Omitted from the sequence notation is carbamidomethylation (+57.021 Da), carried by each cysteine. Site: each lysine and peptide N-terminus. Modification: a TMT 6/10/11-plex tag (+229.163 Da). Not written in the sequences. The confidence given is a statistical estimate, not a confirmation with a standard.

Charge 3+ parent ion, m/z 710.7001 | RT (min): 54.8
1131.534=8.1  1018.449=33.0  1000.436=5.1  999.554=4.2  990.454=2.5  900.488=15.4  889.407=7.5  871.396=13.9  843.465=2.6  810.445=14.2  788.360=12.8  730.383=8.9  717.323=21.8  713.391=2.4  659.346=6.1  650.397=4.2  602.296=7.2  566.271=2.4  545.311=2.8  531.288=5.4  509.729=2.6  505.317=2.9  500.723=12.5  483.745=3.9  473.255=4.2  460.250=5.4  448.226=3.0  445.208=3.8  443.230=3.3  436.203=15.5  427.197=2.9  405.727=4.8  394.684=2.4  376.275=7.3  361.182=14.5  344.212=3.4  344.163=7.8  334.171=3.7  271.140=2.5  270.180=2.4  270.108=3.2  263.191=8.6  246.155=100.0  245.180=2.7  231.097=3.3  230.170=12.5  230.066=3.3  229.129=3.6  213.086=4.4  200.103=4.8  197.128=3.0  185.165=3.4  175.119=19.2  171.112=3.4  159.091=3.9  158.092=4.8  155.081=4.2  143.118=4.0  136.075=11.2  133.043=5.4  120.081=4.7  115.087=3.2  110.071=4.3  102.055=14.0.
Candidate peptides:
1. NEEDATELVGLAQAVN(+0.98)AR - 99%
Modifications: deamidation on N16
Molecular formula: C86[13C]4H149N24[15N]O34
Mass error: -0.9 ppm
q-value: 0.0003
Species: Mus musculus
Stretches of unproven order: none
Fragment ions:
175.12,y1
246.16,y2
361.18,y3
460.25,y4
531.29,y5
659.35,y6
730.38,y7
843.47,y8
900.49,y9
999.55,y10
344.21,b1
473.26,b2
602.30,b3
717.32,b4
788.36,b5
889.41,b6
1018.45,b7
1131.53,b8
158.09,y1-NH3
229.13,y2-NH3
871.40,b6-H2O
1000.44,b7-H2O
990.45,a7
143.12,int. GL-CO
171.11,int. GL
200.10,int. AQ
213.09,int. TE-H2O
231.10,int. TE
270.18,int. LVG
271.14,int. AQA
102.06,immonium E
230.17,intact tag

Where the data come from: Sample source (organism): Mus musculus. Recorded for this sample: material: CD4+ T cell blasts; extract: streptavidin affinity purification; mixed: p110δ-AviTag vs control pull-down, unstimulated vs TCR-stimulated. The peptides come from proteins digested with trypsin. Peptides were fragmented with HCD and the spectra were recorded on Q Exactive Plus.